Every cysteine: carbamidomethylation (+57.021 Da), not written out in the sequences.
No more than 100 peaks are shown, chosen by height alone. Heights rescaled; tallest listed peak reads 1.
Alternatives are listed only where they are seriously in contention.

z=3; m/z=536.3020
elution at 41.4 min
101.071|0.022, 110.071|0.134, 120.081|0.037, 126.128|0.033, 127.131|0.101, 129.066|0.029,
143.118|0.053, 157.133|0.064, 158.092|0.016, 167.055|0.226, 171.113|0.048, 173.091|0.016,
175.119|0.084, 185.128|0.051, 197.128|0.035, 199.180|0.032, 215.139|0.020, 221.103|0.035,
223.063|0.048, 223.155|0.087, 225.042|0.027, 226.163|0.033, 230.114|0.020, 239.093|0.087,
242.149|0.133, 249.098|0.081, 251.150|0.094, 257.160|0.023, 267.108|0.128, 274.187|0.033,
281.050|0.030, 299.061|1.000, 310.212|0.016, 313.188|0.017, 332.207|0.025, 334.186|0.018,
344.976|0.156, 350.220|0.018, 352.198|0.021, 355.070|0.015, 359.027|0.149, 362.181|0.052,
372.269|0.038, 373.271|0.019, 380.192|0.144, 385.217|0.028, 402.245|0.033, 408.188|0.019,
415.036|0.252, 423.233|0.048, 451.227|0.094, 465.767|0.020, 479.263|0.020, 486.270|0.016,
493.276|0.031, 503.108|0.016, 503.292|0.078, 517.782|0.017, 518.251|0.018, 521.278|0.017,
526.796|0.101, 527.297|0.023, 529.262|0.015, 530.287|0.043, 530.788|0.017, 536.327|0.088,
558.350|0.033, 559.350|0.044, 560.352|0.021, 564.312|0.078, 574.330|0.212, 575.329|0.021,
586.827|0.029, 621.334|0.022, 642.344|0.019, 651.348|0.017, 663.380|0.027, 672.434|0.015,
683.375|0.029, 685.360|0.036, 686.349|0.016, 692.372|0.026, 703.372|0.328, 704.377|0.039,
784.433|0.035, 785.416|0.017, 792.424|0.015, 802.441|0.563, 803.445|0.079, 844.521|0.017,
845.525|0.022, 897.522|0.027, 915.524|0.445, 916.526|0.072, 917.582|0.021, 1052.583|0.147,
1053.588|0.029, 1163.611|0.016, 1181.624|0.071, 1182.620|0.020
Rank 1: AGLALEHLVEATQVR
Match confidence: 99%
Modified residues: none | Share of listed intensity explained: 56% | Backbone bonds with an ion: 13 of 14 | Protein: biotin carboxylase (KCV87_34620, A0AA45R489) | Position in protein: 852-866 | Protein's organism: Actinosynnema pretiosum | Order not fixed by the main ion series: A1-G2
Peak labels:
ion	m/z
y1	175.119
y2	274.187
y3	402.245
y4	503.292
y5	574.330
y6	703.372
y7	802.441
y8	915.524
y9	1052.583
y9^2+	526.796
y10	1181.624
y12^2+	683.375
b2	129.066
b3	242.149
b4	313.188
b7	692.372
y1-NH3	158.092
y2-NH3	257.160
y3-NH3	385.217
y4-NH3	486.270
y6-H2O	685.360
y6-NH3	686.349
y7-H2O	784.433
y7-NH3	785.416
y8-H2O	897.522
y10-H2O	1163.611
a2	101.071
internal GL-CO	143.118
internal LA-CO	157.133
internal GL	171.113
internal AT	173.091
internal LA	185.128
internal HL-CO	223.155
internal TQ	230.114
internal EH-H2O	249.098
internal HL	251.150
internal EH	267.108
internal HLV	350.220
internal LEH-H2O	362.181
internal LEH	380.192
internal ALEH	451.227
internal EHLV	479.263
internal LEHL	493.276
immonium H	110.071
y9^2+ isotope	527.297
y5 isotope	575.329
y6 isotope	704.377
y7 isotope	803.445
y8 isotope	916.526
y9 isotope	1053.588
y10 isotope	1182.620

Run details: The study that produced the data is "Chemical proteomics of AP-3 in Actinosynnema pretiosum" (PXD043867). Source species: Actinosynnema pretiosum. Conditions of this sample: strain: ATCC 31280; material: mycelium cell lysate; genotype: wild type; extract: photoaffinity probe pull-down, streptavidin enrichment; tmt mix: dead-YNE control probe (126) and QG-YNE AP-3 probe (127). Digested with trypsin. Acquisition: HCD on Orbitrap Fusion Lumos.